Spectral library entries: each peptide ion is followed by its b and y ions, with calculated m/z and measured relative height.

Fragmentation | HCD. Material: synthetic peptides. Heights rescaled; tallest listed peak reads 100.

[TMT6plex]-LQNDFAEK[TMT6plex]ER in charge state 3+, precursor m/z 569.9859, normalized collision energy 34
175.119	16	y1
331.213	9	y3²⁺
343.254	8	b1
431.253	4	y5²⁺
471.313	6	b2
504.787	100	y6²⁺
562.301	1	y7²⁺
585.356	4	b3
619.322	3	y8²⁺
683.352	15	y9²⁺
700.383	56	b4
702.898	6	b8²⁺
767.419	26	b9²⁺
847.451	5	b5
861.499	2	y5
918.488	3	b6
1008.568	2	y6
1047.531	3	b7

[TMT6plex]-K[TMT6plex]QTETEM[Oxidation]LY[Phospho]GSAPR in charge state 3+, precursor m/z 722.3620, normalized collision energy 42
175.119	41	y1
272.172	79	y2
294.218	16	b1²⁺
343.209	26	y3
358.247	23	b2²⁺
408.771	25	b3²⁺
422.192	3	y7²⁺
430.241	9	y4
473.292	66	b4²⁺
487.262	27	y5
523.816	38	b5²⁺
587.428	11	b1
588.337	100	b6²⁺
661.855	16	b7²⁺
715.487	6	b2
718.397	5	b8²⁺
730.292	21	y6
816.534	3	b3
843.376	15	y7
945.577	5	b4
1046.625	3	b5
1175.667	6	b6

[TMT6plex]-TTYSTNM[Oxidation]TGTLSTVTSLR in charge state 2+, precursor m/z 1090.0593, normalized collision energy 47
175.119	100	y1
288.203	16	y2
331.218	84	b1
375.235	23	y3
432.266	74	b2
476.283	12	y4
575.351	14	y5
595.329	47	b3
676.399	17	y6
682.361	38	b4
763.431	9	y7
783.409	26	b5
876.515	14	y8
897.452	26	b6
1034.584	46	y10
1135.632	7	y11

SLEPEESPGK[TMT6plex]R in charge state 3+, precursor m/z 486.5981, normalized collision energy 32
175.119	8	y1
201.123	31	b2
330.166	4	b3
343.729	7	y4²⁺
387.245	12	y5²⁺
451.766	14	y6²⁺
516.288	12	y7²⁺
564.814	100	y8²⁺
629.335	25	y9²⁺
686.451	2	y4

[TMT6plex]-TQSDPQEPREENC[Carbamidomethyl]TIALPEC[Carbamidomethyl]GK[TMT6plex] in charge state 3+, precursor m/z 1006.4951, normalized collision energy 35
331.218	8	b1
376.276	6	y1
410.215	7	y5²⁺
433.297	9	y2
459.276	6	b2
466.757	1	y6²⁺
546.308	4	b3
593.328	14	y3
661.335	100	b4
722.370	5	y4
758.388	1	b5
763.868	2	b11²⁺
819.423	68	y5
820.889	1	b12²⁺
886.447	5	b6
932.507	11	y6
951.428	5	b14²⁺
953.472	1	y14²⁺
1001.998	28	y15²⁺
1003.544	15	y7
1015.489	24	b7
1043.489	16	b16²⁺
1066.519	1	y16²⁺
1100.031	11	b17²⁺
1116.628	3	y8
1179.075	50	y18²⁺
1217.676	2	y9
1236.589	1	y19²⁺
1280.104	2	y20²⁺
1377.707	1	y10

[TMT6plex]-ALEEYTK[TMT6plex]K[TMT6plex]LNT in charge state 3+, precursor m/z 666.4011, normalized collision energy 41
301.207	100	b1
414.291	49	b2
531.358	11	y5²⁺
543.334	69	b3
581.882	10	y6²⁺
647.376	23	b7²⁺
663.413	16	y7²⁺
672.377	91	b4
704.450	35	y4
727.935	18	y8²⁺
792.456	20	y9²⁺
826.005	9	b8²⁺
835.440	42	b5
848.998	19	y10²⁺
882.547	4	b9²⁺
936.488	25	b6
1061.708	7	y5
1162.756	7	y6
1293.745	5	b7
1325.819	6	y7
1454.862	8	y8
1583.905	5	y9

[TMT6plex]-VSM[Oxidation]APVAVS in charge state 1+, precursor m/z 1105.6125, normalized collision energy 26
329.239	13	b1
416.271	8	b2
472.277	9	y5
543.314	4	y6
563.306	19	b3
634.343	65	b4
731.396	4	b5
777.381	4	y8
830.464	29	b6
901.501	49	b7
1000.570	100	b8

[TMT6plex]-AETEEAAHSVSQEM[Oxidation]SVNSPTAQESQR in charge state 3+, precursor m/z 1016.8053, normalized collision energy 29
175.119	23	y1
390.210	18	y3
430.250	9	b2
519.252	18	y4
534.762	53	b8²⁺
578.278	95	b9²⁺
627.812	23	b10²⁺
647.311	20	y5
660.340	13	b4
671.328	18	b11²⁺
718.348	17	y6
735.357	13	b12²⁺
789.383	34	b5
799.878	48	b13²⁺
860.420	36	b6
873.396	15	b14²⁺
916.448	100	y8
916.912	21	b15²⁺
931.457	96	b7
1003.480	40	y9
1023.468	23	b17²⁺
1059.479	14	y19²⁺
1066.984	20	b18²⁺
1068.516	25	b8
1117.523	83	y10
1155.548	17	b9
1216.592	22	y11
1254.616	13	b10
1303.624	31	y12
1450.659	16	y13
1579.702	13	y14

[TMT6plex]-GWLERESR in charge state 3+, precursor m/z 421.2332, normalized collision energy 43
175.119	59	y1
262.151	100	y2
274.151	18	y4²⁺
287.192	99	b1
338.672	4	y5²⁺
391.194	39	y3
395.214	12	y6²⁺
436.253	8	b5²⁺
473.271	97	b2
488.254	13	y7²⁺
500.774	2	b6²⁺
544.290	4	b7²⁺
586.355	20	b3
676.337	1	y5
715.398	8	b4